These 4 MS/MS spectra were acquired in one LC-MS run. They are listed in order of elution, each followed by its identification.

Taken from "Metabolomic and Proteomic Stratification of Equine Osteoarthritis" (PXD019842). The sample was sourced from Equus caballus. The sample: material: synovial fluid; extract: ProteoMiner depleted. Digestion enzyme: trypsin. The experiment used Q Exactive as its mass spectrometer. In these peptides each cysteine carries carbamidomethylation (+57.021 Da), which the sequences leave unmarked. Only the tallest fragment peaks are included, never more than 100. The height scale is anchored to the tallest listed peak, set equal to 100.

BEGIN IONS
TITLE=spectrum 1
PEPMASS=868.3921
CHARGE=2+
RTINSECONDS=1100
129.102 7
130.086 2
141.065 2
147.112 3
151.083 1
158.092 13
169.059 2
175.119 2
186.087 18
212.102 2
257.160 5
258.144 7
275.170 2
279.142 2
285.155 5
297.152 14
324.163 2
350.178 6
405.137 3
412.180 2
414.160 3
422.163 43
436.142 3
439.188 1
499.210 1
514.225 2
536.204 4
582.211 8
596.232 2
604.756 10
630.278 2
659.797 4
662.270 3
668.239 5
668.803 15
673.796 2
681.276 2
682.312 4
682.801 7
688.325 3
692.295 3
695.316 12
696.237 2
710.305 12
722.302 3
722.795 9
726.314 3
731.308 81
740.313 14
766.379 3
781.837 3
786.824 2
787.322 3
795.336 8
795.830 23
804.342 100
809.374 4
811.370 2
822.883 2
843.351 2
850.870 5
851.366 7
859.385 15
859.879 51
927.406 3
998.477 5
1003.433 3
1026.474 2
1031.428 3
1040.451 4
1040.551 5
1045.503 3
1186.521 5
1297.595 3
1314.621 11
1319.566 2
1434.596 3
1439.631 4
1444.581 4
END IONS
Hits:
#1 NAVDNCPRVPNSDQK with a sodium ion in place of a proton (+21.982 Da); the site is not settled: highly likely
Explained peaks: 129.102 [y1-H2O] | 130.086 [y1-NH3] | 147.112 [y1] | 158.092 [a2] | 169.059 [b2-NH3] | 186.087 [b2] | 212.102 [internal PN] | 257.160 [a3] | 258.144 [y2-NH3] | 275.170 [y2] | 285.155 [b3] | 412.180 [y3] | 436.142 [internal PNSD(na)] | 499.210 [y4] | 514.225 [b5] | 596.232 [y5-NH3] | 659.797 [y11-H2O++] | 668.803 [y11++] | 692.295 [y6-H2O] | 710.305 [y6] | 722.302 [b13-H2O++] | 722.795 [b13-NH3++] | 726.314 [y12++] | 731.308 [b13++] | 786.824 [b14-NH3++] | 787.322 [b14-NH3++ isotope] | 795.336 [b14++] | 809.374 [y7] | 811.370 [y14++] | 859.385 [precursor-H2O++] | 859.879 [precursor-NH3++] | 927.406 [b8] | 998.477 [a9] | 1026.474 [b9] | 1045.503 [y9-NH3] | 1319.566 [y11-NH3] | 1434.596 [y12-NH3] | 1444.581 [b13-NH3]

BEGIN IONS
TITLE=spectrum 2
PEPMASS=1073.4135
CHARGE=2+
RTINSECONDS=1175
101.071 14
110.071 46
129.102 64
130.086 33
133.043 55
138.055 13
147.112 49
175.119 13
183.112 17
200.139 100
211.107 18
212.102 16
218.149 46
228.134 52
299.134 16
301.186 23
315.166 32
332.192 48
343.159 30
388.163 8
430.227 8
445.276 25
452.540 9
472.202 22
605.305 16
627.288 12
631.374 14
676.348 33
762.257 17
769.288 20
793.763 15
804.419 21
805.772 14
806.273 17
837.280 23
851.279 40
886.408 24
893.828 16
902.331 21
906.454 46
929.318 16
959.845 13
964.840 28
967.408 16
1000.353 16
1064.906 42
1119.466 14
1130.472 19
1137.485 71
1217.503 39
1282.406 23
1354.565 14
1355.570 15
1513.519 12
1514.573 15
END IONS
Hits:
#1 NLDECCHSEDSTACLNAK with a sodium ion in place of a proton (+21.982 Da) (unlocalised): highly likely
Explained peaks: 110.071 [immonium H] | 129.102 [y1-H2O] | 130.086 [y1-NH3] | 133.043 [immonium C(cam)] | 147.112 [y1] | 200.139 [a2] | 211.107 [b2-NH3] | 218.149 [y2] | 228.134 [b2] | 315.166 [a3] | 332.192 [y3] | 343.159 [b3] | 388.163 [internal CLN] | 445.276 [y4] | 472.202 [b4] | 605.305 [y5] | 676.348 [y6] | 762.257 [b13-H2O++] | 851.279 [b14++] | 893.828 [y15-NH3++] | 902.331 [y15++] | 929.318 [b7] | 959.845 [y16++] | 964.840 [b16++] | 1000.353 [b17++] | 1064.906 [precursor-NH3++] | 1130.472 [y10] | 1217.503 [y11] | 1282.406 [b10] | 1354.565 [y12] | 1355.570 [y12 isotope]

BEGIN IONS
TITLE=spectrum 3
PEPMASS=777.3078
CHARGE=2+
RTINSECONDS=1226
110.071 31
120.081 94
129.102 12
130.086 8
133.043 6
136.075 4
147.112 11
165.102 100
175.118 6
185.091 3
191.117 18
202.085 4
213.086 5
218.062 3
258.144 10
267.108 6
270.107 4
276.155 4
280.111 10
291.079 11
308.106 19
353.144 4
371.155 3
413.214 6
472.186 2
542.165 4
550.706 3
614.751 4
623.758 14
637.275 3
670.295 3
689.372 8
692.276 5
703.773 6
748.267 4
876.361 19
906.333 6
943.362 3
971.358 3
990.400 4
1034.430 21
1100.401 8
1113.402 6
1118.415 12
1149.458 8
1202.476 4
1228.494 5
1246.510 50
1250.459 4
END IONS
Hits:
#1 FCPDGTPSPCHEK with a sodium ion in place of a proton (+21.982 Da) (unlocalised): highly likely
Explained peaks: 110.071 [immonium H] | 120.081 [immonium F] | 129.102 [y1-H2O] | 130.086 [y1-NH3] | 133.043 [immonium C(cam)] | 147.112 [y1] | 185.091 [internal PS] | 258.144 [y2-H2O] | 267.108 [internal HE] | 276.155 [y2] | 280.111 [a2] | 308.106 [b2] | 413.214 [y3] | 542.165 [b4] | 614.751 [y11-H2O++] | 623.758 [y11++] | 670.295 [y5] | 703.773 [y12++] | 1149.458 [y10] | 1228.494 [y11-H2O] | 1246.510 [y11]

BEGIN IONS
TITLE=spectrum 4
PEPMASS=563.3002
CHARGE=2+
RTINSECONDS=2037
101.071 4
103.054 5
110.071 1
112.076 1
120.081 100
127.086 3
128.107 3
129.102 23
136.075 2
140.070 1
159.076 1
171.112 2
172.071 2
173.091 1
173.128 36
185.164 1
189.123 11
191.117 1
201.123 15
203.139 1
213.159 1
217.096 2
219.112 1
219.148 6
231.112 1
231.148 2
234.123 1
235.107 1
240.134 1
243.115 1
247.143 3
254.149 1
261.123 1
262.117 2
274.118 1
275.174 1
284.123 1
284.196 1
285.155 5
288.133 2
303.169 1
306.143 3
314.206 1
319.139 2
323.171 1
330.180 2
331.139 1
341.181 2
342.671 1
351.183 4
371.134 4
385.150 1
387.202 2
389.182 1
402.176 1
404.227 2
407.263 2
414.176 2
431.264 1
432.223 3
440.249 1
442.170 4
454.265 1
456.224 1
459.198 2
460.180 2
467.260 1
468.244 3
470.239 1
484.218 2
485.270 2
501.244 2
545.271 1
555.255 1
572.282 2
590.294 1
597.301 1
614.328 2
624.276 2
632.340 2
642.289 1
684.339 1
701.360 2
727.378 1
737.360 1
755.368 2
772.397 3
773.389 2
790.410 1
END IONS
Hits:
#1 TVLGNFSAFVA: almost certain
Molecular formula: C53H80N12O15
Backbone bonds with an ion: 7 of 10
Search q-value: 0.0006
Order taken from the database: T1-V2, S7-A8, V10-A11
Explained peaks: 120.081 [immonium F] | 159.076 [internal SA] | 171.112 [y2-H2O] | 172.071 [internal GN] | 173.128 [a2] | 185.164 [internal VL-CO] | 189.123 [y2] | 191.117 [internal AF-CO] | 201.123 [b2] | 213.159 [internal VL] | 217.096 [internal FS-H2O] | 219.112 [internal AF] | 219.148 [internal FV-CO] | 234.123 [internal NF-CO] | 235.107 [internal FS] | 247.143 [internal FV] | 262.117 [internal NF] | 285.155 [internal LGN] | 288.133 [internal FSA-H2O] | 306.143 [internal FSA] | 314.206 [b3] | 319.139 [internal GNF] | 432.223 [internal LGNF] | 467.260 [b5-H2O] | 468.244 [b5-NH3] | 485.270 [b5] | 614.328 [b6-H2O] | 632.340 [b6] | 701.360 [b7-H2O] | 737.360 [y7-H2O] | 755.368 [y7] | 772.397 [b8-H2O] | 790.410 [b8]